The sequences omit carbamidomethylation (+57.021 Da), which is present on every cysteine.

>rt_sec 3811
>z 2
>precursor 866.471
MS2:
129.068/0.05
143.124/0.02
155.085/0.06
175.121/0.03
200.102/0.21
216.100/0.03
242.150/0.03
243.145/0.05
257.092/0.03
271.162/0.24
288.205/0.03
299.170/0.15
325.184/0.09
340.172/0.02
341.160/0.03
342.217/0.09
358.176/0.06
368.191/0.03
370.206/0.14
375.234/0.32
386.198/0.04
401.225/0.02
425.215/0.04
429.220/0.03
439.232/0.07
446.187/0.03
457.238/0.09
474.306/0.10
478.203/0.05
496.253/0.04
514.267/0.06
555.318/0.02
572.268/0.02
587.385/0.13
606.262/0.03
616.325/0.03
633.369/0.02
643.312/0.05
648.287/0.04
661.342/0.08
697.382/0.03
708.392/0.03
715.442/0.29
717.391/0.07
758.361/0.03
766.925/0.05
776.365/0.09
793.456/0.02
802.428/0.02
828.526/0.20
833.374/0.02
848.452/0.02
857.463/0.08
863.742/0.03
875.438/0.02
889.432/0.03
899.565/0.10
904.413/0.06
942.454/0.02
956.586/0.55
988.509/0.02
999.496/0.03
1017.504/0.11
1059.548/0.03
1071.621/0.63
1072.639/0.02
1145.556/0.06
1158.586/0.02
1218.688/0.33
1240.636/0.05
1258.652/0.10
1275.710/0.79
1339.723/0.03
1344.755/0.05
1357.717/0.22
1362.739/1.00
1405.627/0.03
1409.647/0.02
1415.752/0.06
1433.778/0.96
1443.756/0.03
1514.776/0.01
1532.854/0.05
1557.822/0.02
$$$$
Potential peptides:
- GAAVASGFDGAIQLVSLR (high)
PTMs: none | Chemical formula: C76H126N22O24 | Matched intensity: 84% | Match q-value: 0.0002 | Residues whose order the peaks leave open: G1-A2
Assigned peaks: y1 175.121 | b3 200.102 | int. ASG 216.100 | int. IQ 242.150 | y2 288.205 | b4 299.170 | a5 342.217 | b5 370.206 | y3 375.234 | b6-H2O 439.232 | b6 457.238 | y4 474.306 | b7-H2O 496.253 | b7 514.267 | y5 587.385 | b8-H2O 643.312 | b8 661.342 | y14-H2O++ 708.392 | y6 715.442 | y14++ 717.391 | b9-H2O 758.361 | y15++ 766.925 | b9 776.365 | y16++ 802.428 | y7 828.526 | b10 833.374 | p-H2O++ 857.463 | y8 899.565 | b11 904.413 | y9 956.586 | b12-H2O 999.496 | b12 1017.504 | y10 1071.621 | b13 1145.556 | y11 1218.688 | b14-H2O 1240.636 | b14 1258.652 | y12 1275.710 | b15-H2O 1339.723 | b15 1357.717 | y13 1362.739 | y14-H2O 1415.752 | y14 1433.778 | y15 1532.854 | b17 1557.822

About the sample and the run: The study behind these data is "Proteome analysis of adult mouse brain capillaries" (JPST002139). Material from Mus musculus was analysed. Recorded for this sample: time: adult. Enzyme used for proteolysis: trypsin. MS instrument: TripleTOF 5600.